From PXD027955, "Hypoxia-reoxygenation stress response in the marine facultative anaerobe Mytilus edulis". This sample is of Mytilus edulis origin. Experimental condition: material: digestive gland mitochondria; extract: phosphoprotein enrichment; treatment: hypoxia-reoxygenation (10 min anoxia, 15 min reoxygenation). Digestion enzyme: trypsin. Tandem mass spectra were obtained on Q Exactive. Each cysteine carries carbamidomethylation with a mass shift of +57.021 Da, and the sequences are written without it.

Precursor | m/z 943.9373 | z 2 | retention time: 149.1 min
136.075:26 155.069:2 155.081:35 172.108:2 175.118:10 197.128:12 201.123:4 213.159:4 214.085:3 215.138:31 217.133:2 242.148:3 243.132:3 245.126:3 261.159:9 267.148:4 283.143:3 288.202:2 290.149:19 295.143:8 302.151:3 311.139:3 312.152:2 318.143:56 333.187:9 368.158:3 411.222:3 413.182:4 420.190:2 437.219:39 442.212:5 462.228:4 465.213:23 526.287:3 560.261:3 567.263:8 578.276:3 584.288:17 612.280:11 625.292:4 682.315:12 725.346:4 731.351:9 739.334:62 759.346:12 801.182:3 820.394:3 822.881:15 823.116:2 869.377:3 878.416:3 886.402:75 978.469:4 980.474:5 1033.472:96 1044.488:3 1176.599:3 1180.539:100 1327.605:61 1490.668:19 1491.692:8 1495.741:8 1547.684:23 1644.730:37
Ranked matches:
  EIPGYFFFFGGYEASR, probability 0.98
Calculated mass: 1885.8675 Da
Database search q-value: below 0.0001
Source protein: SLC25A2_15 (MEDL_43792, A0A8S3TBP2)
Location: 213-228
Measured neutral mass: 1885.860 Da
Residues whose order the peaks leave open: E1-I2, A14-S15
Ion assignments:
136.075: imm. Y
155.081: internal-PG
175.118: y1
215.138: a2
243.132: b2
245.126: y2-NH3
267.148: internal-FF-CO
283.143: internal-YF-CO
295.143: internal-FF
311.139: internal-YF
318.143: internal-PGY
333.187: y3
368.158: internal-GYF
442.212: internal-FFF
462.228: y4
465.213: internal-PGYF
612.280: internal-PGYFF
625.292: y5
682.315: y6
739.334: y7
759.346: internal-PGYFFF
822.881: y14^2
869.377: y8-NH3
886.402: y8
1033.472: y9
1180.539: y10
1327.605: y11
1490.668: y12
1547.684: y13
1644.730: y14